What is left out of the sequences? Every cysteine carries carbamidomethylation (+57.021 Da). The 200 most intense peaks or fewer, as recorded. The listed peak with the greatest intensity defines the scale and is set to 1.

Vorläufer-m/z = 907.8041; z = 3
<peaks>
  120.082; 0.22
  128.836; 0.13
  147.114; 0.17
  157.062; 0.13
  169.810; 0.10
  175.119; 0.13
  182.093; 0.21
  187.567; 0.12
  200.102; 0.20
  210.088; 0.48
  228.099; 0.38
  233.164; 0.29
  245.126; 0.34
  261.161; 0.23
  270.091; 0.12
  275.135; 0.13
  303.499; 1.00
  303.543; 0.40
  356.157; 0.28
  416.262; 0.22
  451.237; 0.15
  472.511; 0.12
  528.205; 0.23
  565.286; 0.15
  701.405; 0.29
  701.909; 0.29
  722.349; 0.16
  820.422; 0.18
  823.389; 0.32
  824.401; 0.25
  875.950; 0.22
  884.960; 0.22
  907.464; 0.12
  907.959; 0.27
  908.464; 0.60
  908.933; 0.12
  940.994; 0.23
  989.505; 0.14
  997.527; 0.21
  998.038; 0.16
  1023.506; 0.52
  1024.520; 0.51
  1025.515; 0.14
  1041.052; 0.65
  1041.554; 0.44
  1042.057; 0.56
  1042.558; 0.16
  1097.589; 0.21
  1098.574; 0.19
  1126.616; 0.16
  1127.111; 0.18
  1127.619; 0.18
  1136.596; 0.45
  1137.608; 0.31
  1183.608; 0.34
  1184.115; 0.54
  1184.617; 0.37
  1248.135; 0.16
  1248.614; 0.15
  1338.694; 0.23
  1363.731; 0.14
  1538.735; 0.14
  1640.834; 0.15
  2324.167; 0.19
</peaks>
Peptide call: [Acetyl]-NAQDGISLIQTAEGALNETHSILQR
Confidence in the match: fairly confident, 90%
Formula: C114H189N35O42
Error: +6.4 ppm
From protein: Flagellin (KB449_35815, A0ABT6TU15)
Precursor neutral mass: 2720.390 Da
Residues the ladder does not order: D4-G5, I9-Q10, A12-I22, L23-Q24
Peak labels: 157.062 b1, 175.119 y1, 200.102 a2, 210.088 b2-H2O, 228.099 b2, 356.157 b3, 416.262 y3, 528.205 b5, 820.422 y15^2, 823.389 b8-H2O, 875.950 y16-NH3^2, 940.994 y17^2, 997.527 y18^2, 1041.052 y19^2, 1041.554 y19^2 M+1, 1042.057 y19^2 M+2, 1042.558 y19^2 M+3, 1183.608 b11, 1184.617 b11 M+1

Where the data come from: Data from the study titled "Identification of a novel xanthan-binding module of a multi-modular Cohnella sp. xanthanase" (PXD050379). The biological source of the sample is Cohnella sp. Conditions of this sample: strain: 56 VKM B-36720; genome: JAZDQE000000000; material: culture supernatant (secretome); extract: in-gel tryptic digest. Digest: trypsin. Acquired on Q Exactive HF with HCD.